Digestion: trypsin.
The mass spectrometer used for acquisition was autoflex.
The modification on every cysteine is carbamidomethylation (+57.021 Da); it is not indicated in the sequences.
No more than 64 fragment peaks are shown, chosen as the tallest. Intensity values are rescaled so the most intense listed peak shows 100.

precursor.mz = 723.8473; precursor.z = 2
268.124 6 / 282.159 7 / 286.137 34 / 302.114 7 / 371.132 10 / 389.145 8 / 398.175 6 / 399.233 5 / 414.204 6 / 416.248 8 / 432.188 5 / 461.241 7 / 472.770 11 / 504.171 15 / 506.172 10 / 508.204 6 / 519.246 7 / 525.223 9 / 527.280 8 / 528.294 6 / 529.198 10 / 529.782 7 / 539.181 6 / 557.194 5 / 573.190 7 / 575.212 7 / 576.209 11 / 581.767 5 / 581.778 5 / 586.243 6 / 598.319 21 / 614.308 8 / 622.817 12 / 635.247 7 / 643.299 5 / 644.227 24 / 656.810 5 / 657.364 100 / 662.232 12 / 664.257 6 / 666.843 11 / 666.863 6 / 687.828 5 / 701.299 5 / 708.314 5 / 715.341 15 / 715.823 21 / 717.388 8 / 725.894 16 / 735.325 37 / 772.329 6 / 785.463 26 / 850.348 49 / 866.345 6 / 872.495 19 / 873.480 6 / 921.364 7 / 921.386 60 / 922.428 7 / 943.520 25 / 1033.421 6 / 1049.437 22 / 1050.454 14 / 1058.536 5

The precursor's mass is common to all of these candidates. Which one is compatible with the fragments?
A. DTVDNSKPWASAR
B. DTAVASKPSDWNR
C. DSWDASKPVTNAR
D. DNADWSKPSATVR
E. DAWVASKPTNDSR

C; DSWDASKPVTNAR. b and y ions with a match: 0 for A, 0 for B, 11 for C, 0 for D and 0 for E.

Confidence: very strong, 99%
Peak annotations: b3-H2O (371.13), b3 (389.15), y4 (461.24), b4 (504.17), y10²⁺ (529.78), b5-H2O (557.19), b5 (575.21), y11-NH3²⁺ (614.31), y11²⁺ (622.82), b6-H2O (644.23), y6 (657.36), b6 (662.23), p-NH3²⁺ (715.34), b7-H2O (772.33), y7 (785.46), y8 (872.50), y9 (943.52)